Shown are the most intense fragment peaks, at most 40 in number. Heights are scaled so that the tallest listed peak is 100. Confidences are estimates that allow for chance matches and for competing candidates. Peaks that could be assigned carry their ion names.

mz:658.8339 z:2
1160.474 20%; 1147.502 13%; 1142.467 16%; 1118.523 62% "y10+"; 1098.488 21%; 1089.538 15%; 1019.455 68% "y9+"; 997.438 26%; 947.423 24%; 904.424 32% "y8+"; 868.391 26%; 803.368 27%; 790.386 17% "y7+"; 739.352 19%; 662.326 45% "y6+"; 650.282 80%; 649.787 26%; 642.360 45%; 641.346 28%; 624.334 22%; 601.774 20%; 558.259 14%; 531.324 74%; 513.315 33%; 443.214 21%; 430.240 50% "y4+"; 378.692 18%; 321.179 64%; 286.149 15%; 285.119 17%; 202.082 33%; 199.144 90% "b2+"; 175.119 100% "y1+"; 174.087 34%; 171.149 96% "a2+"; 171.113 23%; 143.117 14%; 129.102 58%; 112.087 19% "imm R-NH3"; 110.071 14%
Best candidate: VVVDNQMTPSAR
Reliability: firm
Next best: n/a
PTMs: none
Error: -1.7 ppm
Bonds covered: 7 of 11
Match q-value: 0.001
Peptide ends: one end was not made by the enzyme

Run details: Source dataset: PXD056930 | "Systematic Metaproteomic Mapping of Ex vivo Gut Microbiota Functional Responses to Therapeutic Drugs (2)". Conditions of this sample: organism: human gut metagenome; material: feces (ex vivo cultured gut microbiota). The proteins underwent trypsin digestion. Instrument used: Orbitrap Exploris 480. Fragmentation used: HCD.